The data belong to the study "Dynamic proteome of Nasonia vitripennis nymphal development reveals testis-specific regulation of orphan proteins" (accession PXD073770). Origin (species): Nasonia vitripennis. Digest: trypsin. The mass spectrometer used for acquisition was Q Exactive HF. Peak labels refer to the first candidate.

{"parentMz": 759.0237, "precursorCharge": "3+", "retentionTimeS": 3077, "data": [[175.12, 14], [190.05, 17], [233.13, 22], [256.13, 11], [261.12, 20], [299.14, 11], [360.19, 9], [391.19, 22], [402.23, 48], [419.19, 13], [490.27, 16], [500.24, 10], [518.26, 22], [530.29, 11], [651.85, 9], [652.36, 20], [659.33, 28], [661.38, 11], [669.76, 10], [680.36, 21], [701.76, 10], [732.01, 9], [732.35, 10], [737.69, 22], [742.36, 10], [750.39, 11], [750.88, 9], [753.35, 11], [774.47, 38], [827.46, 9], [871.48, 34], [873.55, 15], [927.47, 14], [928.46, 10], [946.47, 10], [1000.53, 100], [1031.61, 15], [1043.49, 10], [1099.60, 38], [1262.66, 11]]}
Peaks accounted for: 661.38 = y7 | 774.47 = y8 +L | 873.55 = y9 +V | 927.47 = y17^2 | 1043.49 = y19^2 +MT | 190.05 = b1 +(+42.01)-M(+15.99) | 701.76 = b11^2 | 737.69 = prec-CH4SO^3 | 753.35 = prec-NH3^3
Interpretation: (+42.01)-M(+15.99)MTETHM(+15.99)NTNHVLSSGLGLK
Probability: 0.70
Alternatives: (+42.01)-M(+15.99)M(+15.99)TETHMNTNHVLSSGLGLK - 0.15
Same sequence; the site is what is uncertain.
Species: Nasonia vitripennis
Measured neutral mass: 2274.049 Da